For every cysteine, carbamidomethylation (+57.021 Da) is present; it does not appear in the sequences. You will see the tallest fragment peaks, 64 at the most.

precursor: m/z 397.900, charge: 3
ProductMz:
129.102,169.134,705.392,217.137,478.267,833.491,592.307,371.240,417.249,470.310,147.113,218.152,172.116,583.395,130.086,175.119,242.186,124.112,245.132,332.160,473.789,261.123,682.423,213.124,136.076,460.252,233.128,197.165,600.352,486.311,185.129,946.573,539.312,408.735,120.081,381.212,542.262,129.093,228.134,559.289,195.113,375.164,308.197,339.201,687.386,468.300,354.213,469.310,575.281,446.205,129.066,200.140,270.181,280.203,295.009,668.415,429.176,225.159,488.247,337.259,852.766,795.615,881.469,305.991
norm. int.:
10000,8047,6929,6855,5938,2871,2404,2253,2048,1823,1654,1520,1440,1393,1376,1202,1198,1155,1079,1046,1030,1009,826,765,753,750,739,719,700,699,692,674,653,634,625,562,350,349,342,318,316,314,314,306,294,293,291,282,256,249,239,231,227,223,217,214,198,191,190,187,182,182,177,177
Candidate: IMLKLNPYAK with an M+1 precursor
Chance of being right: 90%
PTMs: none
Theoretical neutral mass: 1189.6893 Da
Explained intensity: 66%
Bond coverage: 9 of 9
Protein match: Large ribosomal subunit protein uL4 (RPL4, P36578)
Location: 324-333
Organism: Homo sapiens
Measured neutral mass: 1190.678 Da (M+1 peak)
Residues whose order the peaks leave open: none
Assignments: {"129.102": "y1-18", "705.392": "y6", "217.137": "a2", "478.267": "y4", "833.491": "y7", "592.307": "y5", "417.249": "y7^2", "147.113": "y1", "218.152": "y2", "130.086": "y1-17", "242.186": "internal LK", "245.132": "b2", "332.160": "internal PYA", "473.789": "y8^2", "261.123": "internal PY", "136.076": "immonium Y", "233.128": "internal PY-28", "486.311": "b4", "946.573": "y8", "539.312": "y9^2", "408.735": "y7-17^2", "381.212": "y3", "228.134": "internal LN", "375.164": "internal NPY", "468.300": "b4-18", "469.310": "internal LKLN", "575.281": "y5-17", "446.205": "internal NPYA", "200.140": "y2-18", "488.247": "internal LNPY"}

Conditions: Origin (species): Homo sapiens. Protease for the digest: trypsin. Fragmentation method: HCD.